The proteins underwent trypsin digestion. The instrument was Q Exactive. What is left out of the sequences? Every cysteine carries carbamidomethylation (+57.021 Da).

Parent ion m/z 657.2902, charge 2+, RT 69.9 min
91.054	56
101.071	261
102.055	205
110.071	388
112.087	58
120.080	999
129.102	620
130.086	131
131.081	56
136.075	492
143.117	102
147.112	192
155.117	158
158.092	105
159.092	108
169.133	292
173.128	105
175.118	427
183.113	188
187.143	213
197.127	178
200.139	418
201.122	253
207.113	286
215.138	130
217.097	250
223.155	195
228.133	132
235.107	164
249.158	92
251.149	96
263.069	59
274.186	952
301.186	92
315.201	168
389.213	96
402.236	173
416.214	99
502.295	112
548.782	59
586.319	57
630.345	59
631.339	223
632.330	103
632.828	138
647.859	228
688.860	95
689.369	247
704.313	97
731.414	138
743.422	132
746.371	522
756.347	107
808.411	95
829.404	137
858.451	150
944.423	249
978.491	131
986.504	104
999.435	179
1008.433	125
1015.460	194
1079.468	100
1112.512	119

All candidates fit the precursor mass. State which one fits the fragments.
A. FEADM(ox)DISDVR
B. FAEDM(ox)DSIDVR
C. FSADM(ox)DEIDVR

Answer C: FSADM(ox)DEIDVR. Matched b and y ions stand at 3 for A, 4 for B and 9 for C.

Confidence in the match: 0.99
Peak identities:
120.080,imm F
274.186,y2
746.371,y6
175.118,y1
207.113,a2
217.097,b2-H2O
944.423,y8-CH4SO
631.339,y5
102.055,imm E
1015.460,y9-CH4SO
235.107,b2
829.404,y7-CH4SO
1008.433,y8
502.295,y4
158.092,y1-NH3
1079.468,y9
389.213,y3
112.087,imm R-NH3